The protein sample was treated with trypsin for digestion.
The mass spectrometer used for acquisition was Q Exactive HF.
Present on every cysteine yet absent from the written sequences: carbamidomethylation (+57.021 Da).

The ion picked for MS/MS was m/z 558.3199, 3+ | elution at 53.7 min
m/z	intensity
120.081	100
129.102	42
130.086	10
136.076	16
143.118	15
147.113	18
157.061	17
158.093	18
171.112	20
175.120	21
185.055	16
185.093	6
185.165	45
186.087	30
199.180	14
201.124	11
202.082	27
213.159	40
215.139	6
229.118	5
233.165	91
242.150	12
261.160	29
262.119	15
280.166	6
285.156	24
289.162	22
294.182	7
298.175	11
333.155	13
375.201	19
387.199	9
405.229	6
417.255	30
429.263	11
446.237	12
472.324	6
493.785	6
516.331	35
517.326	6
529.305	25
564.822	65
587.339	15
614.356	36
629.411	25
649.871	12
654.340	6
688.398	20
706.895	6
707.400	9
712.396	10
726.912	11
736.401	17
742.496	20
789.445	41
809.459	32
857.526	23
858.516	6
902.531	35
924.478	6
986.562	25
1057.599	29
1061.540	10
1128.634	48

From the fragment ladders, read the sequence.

Precursor: m/z 558.3199; charge: 3+; neutral mass: 1671.938 Da.

y series | from C-terminus | start H2O + H+ (19.018):
y1 175.120: +156.102 = R
y? 289.162: +114.042 = maybe N, or G + G
y? 417.255: +128.093 = K
y? 516.331: +99.076 = V
y? 629.411: +113.080 = L/I
y? 742.496: +113.085 = L/I
y? 857.526: +115.030 = D
y? 986.562: +129.036 = E
y? 1057.599: +71.037 = A
y? 1128.634: +71.035 = A
Subtract the last y ion from the whole peptide (MH+): 544.31 = an open gap

b ladder, read from the N-terminal end, beginning with a proton (1.007):
b2 261.160: +260.153 = tentatively F + L/I, order unknown
b3 375.201: +114.041 = N
b4 446.237: +71.036 = A

Given the precursor mass, the b ion at 446.237 and the y ion at 1128.634 break bonds that are 99.08 apart: V

Sequence with mass gaps: <260.153>NAVAAEDLLVK<114.042>R. I and L are not distinguished.

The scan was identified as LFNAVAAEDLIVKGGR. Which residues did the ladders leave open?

- LF: calculated 260.152, observed 260.153
- GG: calculated 114.043, observed 114.042
Whole peptide: calculated 1671.931 Da, measured 1671.938.

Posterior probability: 99%
Fragment matches: 120.081 is Imm-F | 143.118 is internal AV-CO | 158.093 is y1-NH3 | 171.112 is internal AV | 175.120 is y1 | 186.087 is internal NA | 201.124 is internal DL-CO | 229.118 is internal DL | 233.165 is a2 | 242.150 is internal AVA | 261.160 is b2 | 262.119 is internal FN | 285.156 is internal NAV | 289.162 is y3 | 333.155 is internal FNA | 375.201 is b3 | 417.255 is y4 | 429.263 is y8^2 | 446.237 is b4 | 493.785 is y9^2 | 516.331 is y5 | 529.305 is y10^2 | 564.822 is y11^2 | 614.356 is y12^2 | 629.411 is y6 | 649.871 is y13^2 | 706.895 is y14^2 | 707.400 is y14^2+i | 712.396 is b14-H2O^2 | 742.496 is y7 | 857.526 is y8 | 986.562 is y9 | 1057.599 is y10 | 1128.634 is y11
Further peaks fit a co-eluting peptide: VLITTDLLAR/2 at m/z 557.85, with 213.159 is b2 | 472.324 is y4 | 688.398 is y6 | 789.445 is y7 | 902.531 is y8